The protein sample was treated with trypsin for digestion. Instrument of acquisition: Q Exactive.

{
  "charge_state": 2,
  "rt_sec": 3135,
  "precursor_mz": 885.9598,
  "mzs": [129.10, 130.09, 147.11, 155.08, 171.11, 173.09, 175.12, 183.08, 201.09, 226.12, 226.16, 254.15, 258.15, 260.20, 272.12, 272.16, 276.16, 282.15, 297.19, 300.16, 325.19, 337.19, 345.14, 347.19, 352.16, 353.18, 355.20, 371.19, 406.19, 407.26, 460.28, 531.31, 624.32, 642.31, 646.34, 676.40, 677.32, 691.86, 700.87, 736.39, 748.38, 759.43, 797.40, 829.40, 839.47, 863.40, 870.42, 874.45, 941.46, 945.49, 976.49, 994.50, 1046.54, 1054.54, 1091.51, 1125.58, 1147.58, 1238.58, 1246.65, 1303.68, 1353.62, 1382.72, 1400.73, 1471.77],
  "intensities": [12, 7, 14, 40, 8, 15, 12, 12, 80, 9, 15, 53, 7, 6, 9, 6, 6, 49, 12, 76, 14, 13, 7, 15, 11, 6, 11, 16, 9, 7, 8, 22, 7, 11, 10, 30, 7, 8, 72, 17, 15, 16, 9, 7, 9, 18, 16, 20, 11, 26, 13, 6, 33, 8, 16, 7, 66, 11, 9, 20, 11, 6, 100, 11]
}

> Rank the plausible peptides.
EAVAPGVTTADLDALAEK, probability 99%

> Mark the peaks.
147.11 y1
276.16 y2
347.19 y3
460.28 y4
531.31 y5
646.34 y6
759.43 y7
874.45 y8
945.49 y9
1046.54 y10
1147.58 y11
1246.65 y12
1303.68 y13
1400.73 y14
700.87 y14(2+)
1471.77 y15
736.39 y15(2+)
201.09 b2
300.16 b3
371.19 b4
1125.58 b12
129.10 y1-H2O
130.09 y1-NH3
258.15 y2-H2O
1382.72 y14-H2O
691.86 y14-H2O(2+)
183.08 b2-H2O
282.15 b3-H2O
353.18 b4-H2O
173.09 a2
272.16 a3
155.08 internal PG
171.11 internal AV
226.12 internal APG
254.15 internal PGV
325.19 internal VAPG
355.20 internal PGVT

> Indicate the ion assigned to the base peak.
Identity of m/z 1400.73: y14 - the last 14 residues (PGVTTADLDALAEK), charge 1+.

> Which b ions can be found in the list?
b2, b3, b4 and b12.

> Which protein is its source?
Methionine aminopeptidase (map, Q0RRP9), residues 34 to 51.

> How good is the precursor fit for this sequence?
The error is +0.2 ppm, given a calculated m/z of 885.9596.